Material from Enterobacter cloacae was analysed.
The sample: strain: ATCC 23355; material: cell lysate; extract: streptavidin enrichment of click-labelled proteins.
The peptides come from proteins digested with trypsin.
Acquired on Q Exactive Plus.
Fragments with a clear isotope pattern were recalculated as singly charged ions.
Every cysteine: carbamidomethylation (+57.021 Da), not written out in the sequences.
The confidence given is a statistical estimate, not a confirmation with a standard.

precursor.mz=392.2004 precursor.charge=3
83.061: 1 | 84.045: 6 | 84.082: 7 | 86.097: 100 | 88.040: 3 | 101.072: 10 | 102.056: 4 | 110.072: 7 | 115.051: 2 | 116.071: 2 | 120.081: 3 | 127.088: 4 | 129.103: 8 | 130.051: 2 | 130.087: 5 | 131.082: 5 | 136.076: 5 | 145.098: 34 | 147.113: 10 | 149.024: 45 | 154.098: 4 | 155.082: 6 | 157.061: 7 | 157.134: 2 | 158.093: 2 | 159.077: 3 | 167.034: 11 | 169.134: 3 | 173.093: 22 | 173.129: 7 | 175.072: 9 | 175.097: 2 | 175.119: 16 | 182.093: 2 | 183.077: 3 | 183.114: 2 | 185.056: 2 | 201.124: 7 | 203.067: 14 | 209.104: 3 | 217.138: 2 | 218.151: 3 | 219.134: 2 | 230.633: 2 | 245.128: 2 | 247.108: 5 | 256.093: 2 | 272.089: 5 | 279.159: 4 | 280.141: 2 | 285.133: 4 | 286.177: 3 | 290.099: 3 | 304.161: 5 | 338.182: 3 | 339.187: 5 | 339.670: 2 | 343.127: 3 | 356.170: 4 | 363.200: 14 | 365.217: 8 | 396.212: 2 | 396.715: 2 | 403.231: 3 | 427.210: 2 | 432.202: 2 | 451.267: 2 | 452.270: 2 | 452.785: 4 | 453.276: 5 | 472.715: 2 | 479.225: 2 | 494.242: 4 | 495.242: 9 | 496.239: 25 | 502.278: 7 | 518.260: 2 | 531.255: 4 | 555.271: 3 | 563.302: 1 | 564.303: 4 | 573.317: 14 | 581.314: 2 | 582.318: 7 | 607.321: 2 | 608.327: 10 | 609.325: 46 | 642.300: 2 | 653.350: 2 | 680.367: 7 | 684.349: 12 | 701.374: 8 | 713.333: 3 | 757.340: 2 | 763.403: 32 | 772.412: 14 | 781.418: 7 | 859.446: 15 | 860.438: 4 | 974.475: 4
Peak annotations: 147.113: y1 +K; 218.151: y2 +A; 365.217: y3 +F; 183.114: y3++; 502.278: y4 +H; 573.317: y5 +A; 701.374: y6 +Q; 772.412: y7 +A; 859.446: y8 +S; 974.475: y9 +D; 531.255: y10++ +S; 201.124: b2 +IS; 479.225: b9++; 129.103: y1-H2O; 130.087: y1-NH3; 684.349: y6-NH3; 173.129: a2; 272.089: internal-SDS-H2O; 290.099: internal-SDS; 356.170: internal-AHF; 427.210: internal-AHFA; 84.045: imm. Q-NH3; 84.082: imm. K-NH3; 86.097: imm. L/I; 88.040: imm. D; 101.072: imm. Q; 110.072: imm. H; 120.081: imm. F
First choice: ISDSAQAHFAK (prob. 99%)
Chemical formula: C51H79N15O17
Precursor error: +1.3 ppm
Bonds covered: 10 of 10
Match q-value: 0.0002
Taxon: Enterobacter cloacae
Measured neutral mass: 1173.579 Da